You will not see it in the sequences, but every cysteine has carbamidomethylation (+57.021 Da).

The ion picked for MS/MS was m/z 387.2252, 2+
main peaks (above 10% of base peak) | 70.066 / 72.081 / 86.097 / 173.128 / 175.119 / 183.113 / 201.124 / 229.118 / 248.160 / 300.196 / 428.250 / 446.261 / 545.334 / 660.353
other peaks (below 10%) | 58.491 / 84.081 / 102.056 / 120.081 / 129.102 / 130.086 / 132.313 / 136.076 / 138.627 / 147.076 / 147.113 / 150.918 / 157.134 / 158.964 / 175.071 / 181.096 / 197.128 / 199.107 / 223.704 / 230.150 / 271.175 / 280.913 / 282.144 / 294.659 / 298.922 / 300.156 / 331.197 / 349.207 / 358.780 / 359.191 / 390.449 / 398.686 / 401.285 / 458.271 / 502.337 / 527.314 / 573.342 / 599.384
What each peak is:
mz,ion
147.113,y1 +K
248.160,y2 +T
349.207,y3 +T
446.261,y4 +P
545.334,y5 +V
660.353,y6 +D
229.118,b2 +LD
129.102,y1-H2O
130.086,y1-NH3
230.150,y2-H2O
331.197,y3-H2O
428.250,y4-H2O
527.314,y5-H2O
201.124,a2
181.096,PT-H2O internal
197.128,VP internal
199.107,PT internal
282.144,PTT-H2O internal
300.156,PTT internal
70.066,imm P
72.081,imm V
84.081,imm K-NH3
86.097,imm L/I
Best candidate: LDVPTTK - 99%
Chemical formula: C34H60N8O12 | Bonds covered: 6 of 6 | Residues whose order the peaks leave open: none

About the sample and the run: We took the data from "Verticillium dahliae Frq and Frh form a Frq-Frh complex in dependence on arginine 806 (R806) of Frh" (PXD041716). The biological source of the sample is Verticillium dahliae JR2. Sample details: strain: JR2; material: mycelium; medium: simulated xylem medium; time: 2 days; extract: GFP pull-down eluate. The peptides result from digestion with trypsin. Instrument | Q Exactive HF. Where isotope peaks gave a fragment's charge, it was converted to its singly charged m/z.